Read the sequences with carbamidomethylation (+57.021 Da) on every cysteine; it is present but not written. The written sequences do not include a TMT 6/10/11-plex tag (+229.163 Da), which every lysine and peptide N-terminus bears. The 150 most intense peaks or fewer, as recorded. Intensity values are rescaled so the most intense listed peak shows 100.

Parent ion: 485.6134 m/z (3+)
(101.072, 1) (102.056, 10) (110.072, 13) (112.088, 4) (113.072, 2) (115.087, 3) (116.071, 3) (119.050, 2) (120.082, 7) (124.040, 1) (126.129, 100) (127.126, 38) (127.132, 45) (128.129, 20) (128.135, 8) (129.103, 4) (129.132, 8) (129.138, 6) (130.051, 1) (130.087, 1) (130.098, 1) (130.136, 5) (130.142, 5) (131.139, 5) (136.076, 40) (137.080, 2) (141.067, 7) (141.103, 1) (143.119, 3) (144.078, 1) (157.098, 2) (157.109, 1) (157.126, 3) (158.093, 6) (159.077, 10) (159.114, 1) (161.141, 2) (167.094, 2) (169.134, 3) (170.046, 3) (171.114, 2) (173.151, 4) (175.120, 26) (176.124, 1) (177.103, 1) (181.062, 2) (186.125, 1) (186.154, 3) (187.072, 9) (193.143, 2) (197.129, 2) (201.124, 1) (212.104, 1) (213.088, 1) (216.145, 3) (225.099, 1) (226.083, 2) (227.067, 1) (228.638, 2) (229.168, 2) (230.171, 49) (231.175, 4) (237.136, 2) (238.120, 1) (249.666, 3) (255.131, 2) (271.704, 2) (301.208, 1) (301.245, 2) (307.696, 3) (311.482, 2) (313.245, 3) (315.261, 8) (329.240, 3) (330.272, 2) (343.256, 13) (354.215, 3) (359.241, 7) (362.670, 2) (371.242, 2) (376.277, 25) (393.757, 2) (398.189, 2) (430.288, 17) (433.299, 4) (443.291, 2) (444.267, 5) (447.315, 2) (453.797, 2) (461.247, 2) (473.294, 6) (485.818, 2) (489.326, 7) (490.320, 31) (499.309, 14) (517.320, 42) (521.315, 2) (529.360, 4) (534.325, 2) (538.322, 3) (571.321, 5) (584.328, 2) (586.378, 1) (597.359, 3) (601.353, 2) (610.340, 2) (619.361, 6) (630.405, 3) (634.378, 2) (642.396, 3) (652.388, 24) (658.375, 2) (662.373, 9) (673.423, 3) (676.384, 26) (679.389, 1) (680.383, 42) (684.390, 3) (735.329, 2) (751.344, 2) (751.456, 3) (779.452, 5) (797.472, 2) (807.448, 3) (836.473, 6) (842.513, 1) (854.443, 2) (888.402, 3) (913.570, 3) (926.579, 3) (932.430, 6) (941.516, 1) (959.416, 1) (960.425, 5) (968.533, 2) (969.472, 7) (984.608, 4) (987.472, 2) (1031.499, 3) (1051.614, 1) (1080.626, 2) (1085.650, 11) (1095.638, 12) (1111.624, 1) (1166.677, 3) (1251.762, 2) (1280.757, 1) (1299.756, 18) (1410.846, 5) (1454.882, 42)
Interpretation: ISSYVGENK (0.99)
PTMs: only the fixed ones
Molecular formula: C59[13C]8H109N13[15N]2O20
Monoisotopic mass: 1453.8182 Da
Precursor error: +0.1 ppm
Matched intensity: 63%
Backbone bonds with an ion: 8 of 8
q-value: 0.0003
Protein: CoA transferase subunit A (H16_A1331, Q0KC00)
Protein's organism: Cupriavidus necator
Labelled peaks: 102.06 = E immonium; 126.13 = tag reporter; 127.13 = tag reporter; 127.13 = tag reporter; 128.13 = tag reporter; 128.14 = tag reporter; 129.10 = VG-CO internal; 129.13 = tag reporter; 129.14 = tag reporter; 130.14 = tag reporter; 130.14 = tag reporter; 131.14 = tag reporter; 136.08 = Y immonium; 137.08 = Y immonium iso1; 157.10 = VG internal; 159.08 = GE-CO internal; 187.07 = GE internal; 230.17 = tag ion; 231.18 = tag ion iso1; 315.26 = a1; 343.26 = b1; 376.28 = y1; 430.29 = b2; 461.25 = y6-NH3++; 473.29 = y2-NH3; 489.33 = a3; 490.32 = y2; 499.31 = b3-H2O; 517.32 = b3; 601.35 = y3-H2O; 619.36 = y3; 652.39 = a4; 658.38 = y4-H2O; 662.37 = b4-H2O; 676.38 = y4; 680.38 = b4; 751.46 = a5; 779.45 = b5; 836.47 = b6

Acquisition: Sample organism: Cupriavidus necator H16. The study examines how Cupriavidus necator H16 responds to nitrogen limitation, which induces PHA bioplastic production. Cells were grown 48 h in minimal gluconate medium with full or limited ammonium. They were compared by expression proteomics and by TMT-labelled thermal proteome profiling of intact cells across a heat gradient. The peptides come from proteins digested with trypsin. The peptides were measured on Q Exactive. The peak lists were processed by MaxQuant, which moves fragments of known charge to their 1+ m/z.